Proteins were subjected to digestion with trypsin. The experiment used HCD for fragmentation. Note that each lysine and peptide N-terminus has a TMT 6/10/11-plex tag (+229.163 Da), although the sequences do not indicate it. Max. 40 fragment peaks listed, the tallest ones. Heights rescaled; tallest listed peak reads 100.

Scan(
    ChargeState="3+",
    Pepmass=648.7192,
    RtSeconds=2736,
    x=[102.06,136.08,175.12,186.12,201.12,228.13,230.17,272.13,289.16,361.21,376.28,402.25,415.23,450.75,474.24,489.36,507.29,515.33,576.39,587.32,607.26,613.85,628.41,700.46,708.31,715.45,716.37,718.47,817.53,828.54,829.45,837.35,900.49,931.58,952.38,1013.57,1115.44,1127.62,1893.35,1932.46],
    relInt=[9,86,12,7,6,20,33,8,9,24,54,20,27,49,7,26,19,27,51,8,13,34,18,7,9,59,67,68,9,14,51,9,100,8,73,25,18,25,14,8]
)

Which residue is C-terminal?
Lysine, symbol K.

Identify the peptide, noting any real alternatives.
EDLELALNVAASLK (highly likely)

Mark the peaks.
376.28 [y1] | 489.36 [y2] | 576.39 [y3] | 718.47 [y5] | 817.53 [y6] | 931.58 [y7] | 474.24 [b2] | 587.32 [b3] | 716.37 [b4] | 829.45 [b5] | 900.49 [b6] | 1013.57 [b7] | 1127.62 [b8] | 700.46 [y5-H2O] | 201.12 [int SL] | 228.13 [int LN] | 102.06 [immonium E] | 230.17 [whole tag]

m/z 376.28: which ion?
The peak at m/z 376.28 is assigned to y1, which represents the last residue (K), charge 1+.

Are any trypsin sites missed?
Zero.

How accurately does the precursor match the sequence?
Computed m/z 648.7188, giving +0.7 ppm error.